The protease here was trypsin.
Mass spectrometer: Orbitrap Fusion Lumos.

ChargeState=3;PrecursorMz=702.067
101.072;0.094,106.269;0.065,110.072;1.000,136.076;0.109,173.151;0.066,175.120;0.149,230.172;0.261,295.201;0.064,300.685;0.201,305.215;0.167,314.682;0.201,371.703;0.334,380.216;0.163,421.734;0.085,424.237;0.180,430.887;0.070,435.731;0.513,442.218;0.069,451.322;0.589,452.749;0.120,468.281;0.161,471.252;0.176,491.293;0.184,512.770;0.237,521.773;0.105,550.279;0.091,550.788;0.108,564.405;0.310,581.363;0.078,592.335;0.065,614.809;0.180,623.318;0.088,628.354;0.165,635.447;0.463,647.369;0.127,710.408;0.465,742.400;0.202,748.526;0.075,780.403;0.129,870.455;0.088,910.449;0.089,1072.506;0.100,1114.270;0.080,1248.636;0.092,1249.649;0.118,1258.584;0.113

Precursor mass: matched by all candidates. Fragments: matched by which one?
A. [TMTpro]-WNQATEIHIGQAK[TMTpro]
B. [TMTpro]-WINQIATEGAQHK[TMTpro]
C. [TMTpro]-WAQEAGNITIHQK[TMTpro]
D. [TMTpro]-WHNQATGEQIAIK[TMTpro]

Option D: [TMTpro]-WHNQATGEQIAIK[TMTpro]. The counts of b and y ions that match are 2 for A, 2 for B, 2 for C and 15 for D.

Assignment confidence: 99%
Fragment ions: 451.322 = y1 +K[TMTpro]; 564.405 = y2 +I; 635.447 = y3 +A; 748.526 = y4 +I; 491.293 = b1 +[TMTpro]-W; 628.354 = b2 +H; 314.682 = b2(2+); 742.400 = b3 +N; 371.703 = b3(2+); 870.455 = b4 +Q; 435.731 = b4(2+); 471.252 = b5(2+) +A; 521.773 = b6(2+) +T; 550.279 = b7(2+) +G; 614.809 = b8(2+) +E; 512.770 = b6-18(2+); 101.072 = immonium Q; 110.072 = immonium H; 305.215 = tag ion